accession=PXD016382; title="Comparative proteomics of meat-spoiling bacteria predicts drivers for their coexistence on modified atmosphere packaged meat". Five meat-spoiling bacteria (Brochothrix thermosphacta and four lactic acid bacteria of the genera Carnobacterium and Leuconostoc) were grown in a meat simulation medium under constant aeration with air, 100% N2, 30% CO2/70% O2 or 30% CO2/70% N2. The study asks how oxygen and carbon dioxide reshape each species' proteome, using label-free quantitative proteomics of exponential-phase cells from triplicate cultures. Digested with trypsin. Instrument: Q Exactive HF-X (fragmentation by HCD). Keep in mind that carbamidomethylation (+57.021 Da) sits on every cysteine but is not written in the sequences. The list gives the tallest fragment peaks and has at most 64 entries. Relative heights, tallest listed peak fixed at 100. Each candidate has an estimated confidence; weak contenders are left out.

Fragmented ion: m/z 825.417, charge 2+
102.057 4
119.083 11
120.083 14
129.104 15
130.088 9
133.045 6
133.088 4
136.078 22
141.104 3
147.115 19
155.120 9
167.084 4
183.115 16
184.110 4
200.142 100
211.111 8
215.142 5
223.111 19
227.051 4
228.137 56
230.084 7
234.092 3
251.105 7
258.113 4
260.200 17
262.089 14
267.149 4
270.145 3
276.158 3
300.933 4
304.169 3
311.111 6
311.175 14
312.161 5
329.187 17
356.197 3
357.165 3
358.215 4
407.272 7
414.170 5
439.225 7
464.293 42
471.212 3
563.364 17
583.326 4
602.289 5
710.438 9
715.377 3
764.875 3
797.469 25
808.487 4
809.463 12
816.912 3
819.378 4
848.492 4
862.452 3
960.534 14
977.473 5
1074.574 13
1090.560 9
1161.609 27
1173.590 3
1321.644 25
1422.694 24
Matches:
1. NLTCSNYSFVGFLK - 99%
Calculated monoisotopic mass: 1648.7919 Da | Protein's organism: Carnobacterium divergens | Measured neutral mass: 1648.819 Da
Fragment annotation: a2 = 200.142, b2 = 228.137, y4 = 464.293, y10 = 1161.609, y7 = 797.469, y11 = 1321.644, y12 = 1422.694, Y immonium = 136.078, y1 = 147.115, b3 = 329.187, y2 = 260.200, y5 = 563.364, y1-18 = 129.104, TC internal = 262.089, F immonium = 120.083, y8 = 960.534, b3-18 = 311.175, y9 = 1074.574, y6 = 710.438, y1-17 = 130.088, b2-17 = 211.111, y3 = 407.272, C(cam) immonium = 133.045, LT internal = 215.142, b3-17 = 312.161, FVG internal = 304.169, TC-28 internal = 234.092, b4-18 = 471.212
Likely interfering peptide: SYYM(+15.99)LDFLYYEK/2 at m/z 825.88, with b2 = 251.105, y2 = 276.158, b3 = 414.170, y3 = 439.225, y4 = 602.289, y5 = 715.377, y6 = 862.452, y7 = 977.473, y8 = 1090.560